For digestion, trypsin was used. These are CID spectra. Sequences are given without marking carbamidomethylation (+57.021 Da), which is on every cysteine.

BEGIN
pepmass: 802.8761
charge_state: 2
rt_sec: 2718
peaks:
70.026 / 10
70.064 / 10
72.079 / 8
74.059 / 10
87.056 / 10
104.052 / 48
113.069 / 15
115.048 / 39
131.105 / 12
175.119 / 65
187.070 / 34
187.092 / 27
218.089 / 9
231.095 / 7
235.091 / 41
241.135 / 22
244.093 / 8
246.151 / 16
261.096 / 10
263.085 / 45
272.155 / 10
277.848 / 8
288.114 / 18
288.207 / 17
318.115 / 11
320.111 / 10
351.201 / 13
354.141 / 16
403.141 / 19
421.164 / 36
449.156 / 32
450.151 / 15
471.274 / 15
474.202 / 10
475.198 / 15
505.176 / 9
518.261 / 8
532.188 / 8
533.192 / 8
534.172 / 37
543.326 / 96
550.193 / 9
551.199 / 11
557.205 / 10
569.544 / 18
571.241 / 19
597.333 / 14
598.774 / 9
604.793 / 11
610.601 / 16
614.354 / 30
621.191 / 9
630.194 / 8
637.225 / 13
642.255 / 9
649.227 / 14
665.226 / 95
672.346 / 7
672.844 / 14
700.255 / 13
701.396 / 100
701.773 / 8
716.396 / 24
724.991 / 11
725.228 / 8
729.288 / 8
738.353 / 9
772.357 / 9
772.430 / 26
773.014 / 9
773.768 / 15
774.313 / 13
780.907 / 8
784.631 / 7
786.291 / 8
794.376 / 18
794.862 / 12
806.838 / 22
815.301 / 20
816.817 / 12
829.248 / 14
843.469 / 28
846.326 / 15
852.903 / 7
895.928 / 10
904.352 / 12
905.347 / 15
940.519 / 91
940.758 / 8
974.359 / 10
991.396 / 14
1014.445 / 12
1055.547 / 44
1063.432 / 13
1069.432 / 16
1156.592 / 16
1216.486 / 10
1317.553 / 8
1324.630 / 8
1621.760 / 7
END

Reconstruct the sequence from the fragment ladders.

The precursor at m/z 802.8761 with charge 2+ has a neutral mass of 1603.738 Da.

We read the y series from the C-terminus, starting from water plus a proton (19.018):
y1 175.119: +156.101 = R
y2 288.207: +113.088 = L/I
y ion 543.326: +255.119 = residues not identified by this step
y ion 614.354: +71.028 = A
y ion 701.396: +87.042 = S
y ion 772.430: +71.034 = A
y ion 843.469: +71.039 = A
y ion 940.519: +97.050 = P
y ion 1055.547: +115.028 = D
y ion 1156.592: +101.045 = T
Last y ion to whole peptide (MH+): 448.15 = residues not identified by this step

Stepping through the b ions from the N-terminus, beginning from a proton (1.007):
b2 263.085: +262.078 = a gap that fits D + F, or D + M(+15.99), or M + M (order open)
b3 320.111: +57.026 = G
b4 449.156: +129.045 = E
b5 550.193: +101.037 = T
b6 665.226: +115.033 = D
b ion 904.352: +239.126 = residues not identified by this step
b ion 991.396: +87.044 = S
b ion 1317.553: +326.157 = residues not identified by this step
From: last b ion; to: whole peptide (MH+ - H2O); difference: 269.18 = a gap that fits L/I + R (order open)

Reading, N- to C-terminus: (262.078 Da)GETDPAASA(255.119 Da)LR (unresolved stretches are given as masses). Mass does not tell L from I, so L stands for either.

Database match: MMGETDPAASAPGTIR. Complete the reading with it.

The gap of 262.078 is MM, calculated 262.081.
The gap of 255.119 is PGT, calculated 255.122.
Whole peptide: calculated 1603.733 Da, measured 1603.738.

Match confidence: 0.99
Fragment matches: y1 (175.119) | y2 (288.207) | y5 (543.326) | y6 (614.354) | y7 (701.396) | y8 (772.430) | y9 (843.469) | y10 (940.519) | y11 (1055.547) | y12 (1156.592) | b2 (263.085) | b3 (320.111) | b4 (449.156) | b5 (550.193) | b6 (665.226) | b9 (904.352) | b10 (991.396) | b13 (1216.486) | b14 (1317.553) | y6-NH3 (597.333) | y14-H2O (1324.630) | b5-H2O (532.188) | b8-H2O (815.301) | a2 (235.091) | precursor-NH3 2+ (794.376) | int GE (187.070) | imm P (70.064) | imm T (74.059) | imm M (104.052)